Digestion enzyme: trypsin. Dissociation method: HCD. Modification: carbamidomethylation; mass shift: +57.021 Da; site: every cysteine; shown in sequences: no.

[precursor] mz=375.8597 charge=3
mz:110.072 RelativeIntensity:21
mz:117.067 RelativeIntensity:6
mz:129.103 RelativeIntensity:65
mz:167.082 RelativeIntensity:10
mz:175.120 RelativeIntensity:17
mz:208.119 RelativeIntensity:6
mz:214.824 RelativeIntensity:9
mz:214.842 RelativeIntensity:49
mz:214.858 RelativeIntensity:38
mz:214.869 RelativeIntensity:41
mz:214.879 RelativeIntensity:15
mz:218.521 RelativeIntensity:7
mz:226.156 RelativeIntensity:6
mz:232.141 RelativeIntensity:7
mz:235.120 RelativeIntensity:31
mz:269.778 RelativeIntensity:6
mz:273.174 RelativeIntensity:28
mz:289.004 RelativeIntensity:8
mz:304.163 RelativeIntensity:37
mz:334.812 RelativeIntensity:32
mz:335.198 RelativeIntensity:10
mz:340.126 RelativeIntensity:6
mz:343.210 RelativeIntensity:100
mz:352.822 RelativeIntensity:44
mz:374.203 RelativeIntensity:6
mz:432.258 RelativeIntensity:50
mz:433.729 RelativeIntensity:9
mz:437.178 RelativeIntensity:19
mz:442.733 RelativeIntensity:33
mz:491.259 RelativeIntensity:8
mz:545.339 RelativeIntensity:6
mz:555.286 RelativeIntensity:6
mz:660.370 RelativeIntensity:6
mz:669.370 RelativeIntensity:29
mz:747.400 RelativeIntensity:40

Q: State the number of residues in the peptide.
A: Peptide length = 10 residues.

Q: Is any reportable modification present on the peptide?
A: No modification to report.

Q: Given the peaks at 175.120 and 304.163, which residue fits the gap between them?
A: The residue mass of glutamate (E) is 129.043, which matches the gap of 129.043.

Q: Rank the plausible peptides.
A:
#1 GSPHSDLKER - confident

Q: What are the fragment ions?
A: 110.072: imm(H); 117.067: a2+; 175.120: y1+; 208.119: y3-NH3++; 273.174: y4++; 304.163: y2+; 340.126: internal HSD; 374.203: y6++; 432.258: y3+; 433.729: y7-H2O++; 437.178: internal PHSD; 442.733: y7++; 491.259: y8++; 545.339: y4+; 660.370: y5+; 747.400: y6+

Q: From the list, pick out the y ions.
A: y1, y2, y3, y4, y5, y6, y7 and y8.